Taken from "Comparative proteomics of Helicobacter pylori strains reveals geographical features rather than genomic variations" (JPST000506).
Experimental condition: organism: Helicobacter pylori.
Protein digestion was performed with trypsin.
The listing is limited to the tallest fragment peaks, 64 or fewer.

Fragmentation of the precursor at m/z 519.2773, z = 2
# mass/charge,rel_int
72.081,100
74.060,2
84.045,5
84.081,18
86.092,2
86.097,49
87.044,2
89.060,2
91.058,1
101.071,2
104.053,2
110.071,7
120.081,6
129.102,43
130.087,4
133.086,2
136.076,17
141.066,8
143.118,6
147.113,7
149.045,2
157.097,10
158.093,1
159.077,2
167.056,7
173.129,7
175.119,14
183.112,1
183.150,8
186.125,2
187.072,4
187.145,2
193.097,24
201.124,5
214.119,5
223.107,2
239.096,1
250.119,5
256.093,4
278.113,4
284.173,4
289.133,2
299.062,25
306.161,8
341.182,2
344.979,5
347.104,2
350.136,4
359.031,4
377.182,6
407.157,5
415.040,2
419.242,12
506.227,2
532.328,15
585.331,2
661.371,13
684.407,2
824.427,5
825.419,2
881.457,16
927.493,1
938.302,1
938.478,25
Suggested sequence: [Carbamidomethyl]-VGYEIIMR
Confidence in the match: strong, 85%
Theoretical neutral mass: 1036.5376 Da; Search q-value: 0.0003; Measured neutral mass: 1036.540 Da
Interpreted peaks:
| m/z | ion |
|---|---|
| 72.081 | imm(V) |
| 84.045 | imm(E-18) |
| 86.097 | imm(L/I) |
| 104.053 | imm(M) |
| 129.102 | a1 |
| 136.076 | imm(Y) |
| 157.097 | b1 |
| 158.093 | y1-17 |
| 175.119 | y1 |
| 186.125 | a2 |
| 214.119 | b2 |
| 289.133 | y2-17 |
| 306.161 | y2 |
| 350.136 | int GYE |
| 377.182 | b3 |
| 419.242 | y3 |
| 506.227 | b4 |
| 532.328 | y4 |
| 661.371 | y5 |
| 824.427 | y6 |
| 881.457 | y7 |